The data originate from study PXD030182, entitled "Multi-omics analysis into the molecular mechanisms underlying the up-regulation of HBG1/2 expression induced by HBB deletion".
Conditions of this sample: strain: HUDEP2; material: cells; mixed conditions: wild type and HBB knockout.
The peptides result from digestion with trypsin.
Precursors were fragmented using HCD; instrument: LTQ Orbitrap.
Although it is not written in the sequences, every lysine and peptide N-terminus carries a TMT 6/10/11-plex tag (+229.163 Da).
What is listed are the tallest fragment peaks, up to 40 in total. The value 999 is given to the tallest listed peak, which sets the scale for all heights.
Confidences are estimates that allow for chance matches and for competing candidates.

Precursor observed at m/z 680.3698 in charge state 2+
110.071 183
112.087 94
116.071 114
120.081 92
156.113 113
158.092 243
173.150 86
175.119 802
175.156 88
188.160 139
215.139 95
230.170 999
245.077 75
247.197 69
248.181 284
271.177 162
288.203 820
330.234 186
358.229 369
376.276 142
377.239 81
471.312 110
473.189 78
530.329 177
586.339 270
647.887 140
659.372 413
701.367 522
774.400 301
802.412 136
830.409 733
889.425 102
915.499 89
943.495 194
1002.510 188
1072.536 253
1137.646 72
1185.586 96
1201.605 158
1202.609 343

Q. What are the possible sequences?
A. QLDDEIELR
Reliability: 99%

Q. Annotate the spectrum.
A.
m/z 230.170: intact tag
m/z 288.203: y2
m/z 175.119: y1
m/z 830.409: b5
m/z 701.367: b4
m/z 659.372: y5
m/z 358.229: b1
m/z 774.400: y6
m/z 586.339: b3
m/z 1072.536: b7
m/z 158.092: y1-17
m/z 943.495: b6
m/z 1002.510: y8
m/z 330.234: a1
m/z 530.329: y4
m/z 271.177: y2-17
m/z 802.412: a5
m/z 471.312: b2
m/z 889.425: y7
m/z 112.087: imm R-17
m/z 915.499: a6
m/z 473.189: int. LDDE
m/z 245.077: int. DE

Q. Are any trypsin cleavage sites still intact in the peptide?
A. None present.